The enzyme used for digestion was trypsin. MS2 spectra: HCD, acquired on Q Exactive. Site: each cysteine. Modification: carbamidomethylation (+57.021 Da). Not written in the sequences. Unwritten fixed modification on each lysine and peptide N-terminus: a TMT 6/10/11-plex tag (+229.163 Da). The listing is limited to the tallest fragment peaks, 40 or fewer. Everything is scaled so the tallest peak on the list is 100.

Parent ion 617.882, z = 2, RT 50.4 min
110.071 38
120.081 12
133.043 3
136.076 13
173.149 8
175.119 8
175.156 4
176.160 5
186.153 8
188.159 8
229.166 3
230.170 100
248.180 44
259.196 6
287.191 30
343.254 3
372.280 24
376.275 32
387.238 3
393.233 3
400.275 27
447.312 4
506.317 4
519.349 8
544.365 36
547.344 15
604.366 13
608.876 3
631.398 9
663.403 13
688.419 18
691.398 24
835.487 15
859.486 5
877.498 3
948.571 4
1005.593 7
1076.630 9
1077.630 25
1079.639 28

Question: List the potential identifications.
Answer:
1. GLFGSPAK | 0.99

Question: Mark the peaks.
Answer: immonium F = 120.081; cleaved tag = 230.170; a1 = 259.196; b1 = 287.191; a2 = 372.280; y1 = 376.275; b2 = 400.275; y2 = 447.312; a3 = 519.349; y3 = 544.365; b3 = 547.344; b4 = 604.366; p-H2O 2+ = 608.876; y4 = 631.398; a5 = 663.403; y5 = 688.419; b5 = 691.398; y6 = 835.487; b7 = 859.486; y7 = 948.571